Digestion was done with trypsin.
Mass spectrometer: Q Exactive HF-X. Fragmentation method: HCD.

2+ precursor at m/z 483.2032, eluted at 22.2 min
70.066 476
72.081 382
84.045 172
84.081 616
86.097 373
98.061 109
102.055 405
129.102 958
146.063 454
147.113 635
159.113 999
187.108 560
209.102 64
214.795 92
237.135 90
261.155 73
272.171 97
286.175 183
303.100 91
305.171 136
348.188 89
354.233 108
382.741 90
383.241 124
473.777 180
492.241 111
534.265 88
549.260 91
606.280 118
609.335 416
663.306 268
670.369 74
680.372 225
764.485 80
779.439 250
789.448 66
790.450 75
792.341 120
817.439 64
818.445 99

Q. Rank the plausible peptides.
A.
#1 (+42.01)-MEGGGGSSNK	confident, 99%

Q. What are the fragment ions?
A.
- 129.102: y1-H2O
- 147.113: y1
- 84.081: K-NH3 immonium
- 146.063: a1
- 102.055: E immonium
- 663.306: y8
- 84.045: E-H2O immonium
- 792.341: y9
- 606.280: y7
- 492.241: y5
- 303.100: b2
- 549.260: y6
- 348.188: y3
- 261.155: y2
Likely interfering peptide: SVVAPEHVK/2 at m/z 483.27, with b2 187.108, b3 286.175, y3 383.241, y5 609.335, y6 680.372, y7 779.439